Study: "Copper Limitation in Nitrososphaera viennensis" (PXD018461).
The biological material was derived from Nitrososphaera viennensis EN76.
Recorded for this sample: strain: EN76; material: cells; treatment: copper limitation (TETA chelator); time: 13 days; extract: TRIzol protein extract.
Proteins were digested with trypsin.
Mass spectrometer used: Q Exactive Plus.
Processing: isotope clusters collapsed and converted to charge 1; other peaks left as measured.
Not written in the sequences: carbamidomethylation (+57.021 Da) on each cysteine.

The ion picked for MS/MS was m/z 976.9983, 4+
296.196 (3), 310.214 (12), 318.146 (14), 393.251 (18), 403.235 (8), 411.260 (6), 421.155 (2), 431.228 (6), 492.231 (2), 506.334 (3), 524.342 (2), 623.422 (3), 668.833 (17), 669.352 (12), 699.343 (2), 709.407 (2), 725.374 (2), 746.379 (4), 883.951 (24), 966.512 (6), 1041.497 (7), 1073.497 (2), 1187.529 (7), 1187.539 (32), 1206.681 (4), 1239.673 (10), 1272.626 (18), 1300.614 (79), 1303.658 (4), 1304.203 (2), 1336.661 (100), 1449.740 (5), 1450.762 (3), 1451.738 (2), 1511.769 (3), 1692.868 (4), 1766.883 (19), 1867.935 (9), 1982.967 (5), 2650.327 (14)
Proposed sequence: FIRFCDSFNIPIVTLVDTPGYLPGTDQEHNGIIR
P(correct): 90%
Modifications: only the fixed ones; Precursor mass error: +0.6 ppm; Matched intensity: 73%; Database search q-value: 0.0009; Protein's organism: Nitrososphaera viennensis; Neutral mass: 3903.964 Da
Fragment matches:
296.196 (3) <unassigned>, 310.214 (12) <internal PIV>, 318.146 (14) <internal PGY>, 393.251 (18) <unassigned>, 403.235 (8) <unassigned>, 411.260 (6) <internal PIVT>, 421.155 (2) <unassigned>, 431.228 (6) <internal PGYL>, 492.231 (2) <unassigned>, 506.334 (3) <unassigned>, 524.342 (2) <internal PIVTL>, 623.422 (3) <unassigned>, 668.833 (17) <y12++>, 669.352 (12) <unassigned>, 699.343 (2) <b11++>, 709.407 (2) <y6>, 725.374 (2) <y13++>, 746.379 (4) <unassigned>, 883.951 (24) <y16++>, 966.512 (6) <y8>, 1041.497 (7) <y19++>, 1073.497 (2) <b8>, 1187.529 (7) <b9>, 1187.539 (32) <unassigned>, 1206.681 (4) <unassigned>, 1239.673 (10) <unassigned>, 1272.626 (18) <a10>, 1300.614 (79) <b10>, 1303.658 (4) <unassigned>, 1304.203 (2) <unassigned>, 1336.661 (100) <y12>, 1449.740 (5) <y13>, 1450.762 (3) <unassigned>, 1451.738 (2) <unassigned>, 1511.769 (3) <unassigned>, 1692.868 (4) <b14-H2O>, 1766.883 (19) <y16>, 1867.935 (9) <y17>, 1982.967 (5) <y18>, 2650.327 (14) <unassigned>